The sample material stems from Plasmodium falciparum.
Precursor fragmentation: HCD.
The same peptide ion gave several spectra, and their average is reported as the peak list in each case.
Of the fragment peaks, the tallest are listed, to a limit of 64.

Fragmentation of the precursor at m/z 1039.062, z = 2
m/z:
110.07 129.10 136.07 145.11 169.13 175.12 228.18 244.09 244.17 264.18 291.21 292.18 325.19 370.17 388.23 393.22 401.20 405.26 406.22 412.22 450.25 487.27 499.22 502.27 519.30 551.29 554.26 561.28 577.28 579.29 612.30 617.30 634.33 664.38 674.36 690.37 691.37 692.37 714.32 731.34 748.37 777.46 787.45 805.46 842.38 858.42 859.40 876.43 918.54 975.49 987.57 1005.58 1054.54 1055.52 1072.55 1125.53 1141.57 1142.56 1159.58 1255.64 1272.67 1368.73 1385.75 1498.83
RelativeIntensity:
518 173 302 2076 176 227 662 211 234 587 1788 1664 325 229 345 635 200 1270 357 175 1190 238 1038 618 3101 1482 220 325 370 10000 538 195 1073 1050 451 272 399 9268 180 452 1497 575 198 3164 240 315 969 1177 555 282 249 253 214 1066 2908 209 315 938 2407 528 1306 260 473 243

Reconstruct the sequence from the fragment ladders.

At charge 2+, a precursor m/z of 1039.062 gives a neutral mass of 2076.109 Da.

y ions read from the C-terminal end; the starting point is water plus a proton (19.018):
y1 291.21: +272.19 = K(+144.10)
y2 405.26: +114.05 = N
y3 519.30: +114.04 = N
y4 634.33: +115.03 = D
y5 748.37: +114.04 = N
y6 876.43: +128.06 = Q
y7 975.49: +99.06 = V
y8 1072.55: +97.06 = P
y9 1159.58: +87.03 = S
y10 1272.67: +113.09 = L/I
y11 1385.75: +113.08 = L/I
y12 1498.83: +113.08 = L/I
From the last y ion to the intact peptide (MH+): 578.29 = an unread stretch

For the b series, read from the N-terminus and start from a proton (1.007):
b1 292.18: +291.17 = F with the terminal +144.10
b2 393.22: +101.04 = T
b3 450.25: +57.03 = G
b4 579.29: +129.04 = E
b5 692.37: +113.08 = L/I
b6 805.46: +113.09 = L/I
b7 918.54: +113.08 = L/I
b8 1005.58: +87.04 = S

The matching sequence is [+144.1021]-FTGELIISPVQNDNNK[+144.1021], which has a calculated mass of 2076.110 Da. Note that the steps do not separate L from I.

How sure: 99%
Peak identities: 145.11 [whole tag], 264.18 [a1], 291.21 [y1], 292.18 [b1], 325.19 [int. PVQ], 388.23 [y2-NH3], 393.22 [b2], 401.20 [int. TGEL], 405.26 [y2], 412.22 [int. SPVQ], 450.25 [b3], 502.27 [y3-NH3], 519.30 [y3], 551.29 [a4], 554.26 [int. PVQND], 561.28 [b4-H2O], 579.29 [b4], 617.30 [y4-NH3], 634.33 [y4], 664.38 [a5], 674.36 [b5-H2O], 692.37 [b5], 731.34 [y5-NH3], 748.37 [y5], 777.46 [a6], 787.45 [b6-H2O], 805.46 [b6], 858.42 [y6-H2O], 859.40 [y6-NH3], 876.43 [y6], 918.54 [b7], 975.49 [y7], 987.57 [b8-H2O], 1005.58 [b8], 1054.54 [y8-H2O], 1055.52 [y8-NH3], 1072.55 [y8], 1141.57 [y9-H2O], 1142.56 [y9-NH3], 1159.58 [y9], 1255.64 [y10-NH3], 1272.67 [y10], 1368.73 [y11-NH3], 1385.75 [y11], 1498.83 [y12]